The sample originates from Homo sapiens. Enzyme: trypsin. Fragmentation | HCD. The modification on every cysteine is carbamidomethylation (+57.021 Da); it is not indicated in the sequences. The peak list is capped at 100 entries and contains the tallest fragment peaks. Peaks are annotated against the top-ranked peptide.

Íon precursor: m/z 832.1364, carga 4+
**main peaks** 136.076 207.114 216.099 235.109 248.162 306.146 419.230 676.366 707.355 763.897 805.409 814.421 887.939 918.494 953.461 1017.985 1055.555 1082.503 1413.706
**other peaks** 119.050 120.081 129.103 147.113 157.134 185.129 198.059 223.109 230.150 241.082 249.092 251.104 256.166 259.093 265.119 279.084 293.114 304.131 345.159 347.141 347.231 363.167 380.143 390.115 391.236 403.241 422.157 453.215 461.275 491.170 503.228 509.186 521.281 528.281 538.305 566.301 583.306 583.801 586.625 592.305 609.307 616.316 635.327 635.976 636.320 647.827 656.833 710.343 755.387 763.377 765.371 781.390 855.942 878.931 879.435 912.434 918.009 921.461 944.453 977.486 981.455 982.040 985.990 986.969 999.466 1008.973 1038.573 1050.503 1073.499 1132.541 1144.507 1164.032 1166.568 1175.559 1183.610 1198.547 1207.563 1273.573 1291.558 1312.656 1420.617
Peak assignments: 120.081 imm. F | 129.103 y1-H2O | 136.076 imm. Y | 147.113 y1 | 157.134 int AL-CO | 185.129 int AL | 207.114 a2 | 216.099 int SQ | 223.109 int SY-CO | 230.150 y2-H2O | 235.109 b2 | 241.082 int EE-H2O | 248.162 y2 | 249.092 int M(ox)T | 251.104 int SY | 256.166 int AAL | 259.093 int EE | 265.119 int YE-CO | 279.084 int MM(ox) | 293.114 int YE | 306.146 b3 | 345.159 int FSQ-H2O | 347.141 int SQM | 347.231 y3 | 363.167 int FSQ | 391.236 a4 | 419.230 b4 | 422.157 int YEE | 461.275 y4 | 528.281 y9²⁺ | 538.305 a5 | 566.301 b5 | 583.306 y10-H2O²⁺ | 583.801 y10-NH3²⁺ | 592.305 y10²⁺ | 635.327 b6-H2O | 635.976 y16³⁺ | 647.827 y11-H2O²⁺ | 656.833 y11²⁺ | 676.366 y6 | 707.355 y12²⁺ | 755.387 y13-NH3²⁺ | 763.377 b7-H2O | 763.897 y13²⁺ | 781.390 b7 | 805.409 y7 | 814.421 y14²⁺ | 855.942 y15-CH4SO²⁺ | 878.931 y15-H2O²⁺ | 879.435 y15-NH3²⁺ | 887.939 y15²⁺ | 912.434 b8 | 918.494 y8 | 921.461 y16-CH4SO²⁺ | 944.453 y16-H2O²⁺ | 953.461 y16²⁺ | 981.455 b9-H2O | 999.466 b9 | 1008.973 y17-H2O²⁺ | 1017.985 y17²⁺ | 1050.503 y18-CH4SO²⁺ | 1055.555 y9 | 1073.499 y18-H2O²⁺ | 1082.503 y18²⁺ | 1144.507 b10-H2O | 1164.032 y19²⁺ | 1175.559 y20-CH4SO²⁺ | 1183.610 y10 | 1198.547 y20-H2O²⁺ | 1207.563 y20²⁺ | 1273.573 b11-H2O | 1312.656 y11 | 1413.706 y12 | 1420.617 b12
Candidates:
- YAALFSQMSYEEMM(ox)TLTEQHLESQNVTK: high
Bonds covered: 24 of 27; Observed mass: 3324.516 Da; Order not shown by the fragments: Y1-A2, S6-Q7, S23-Q24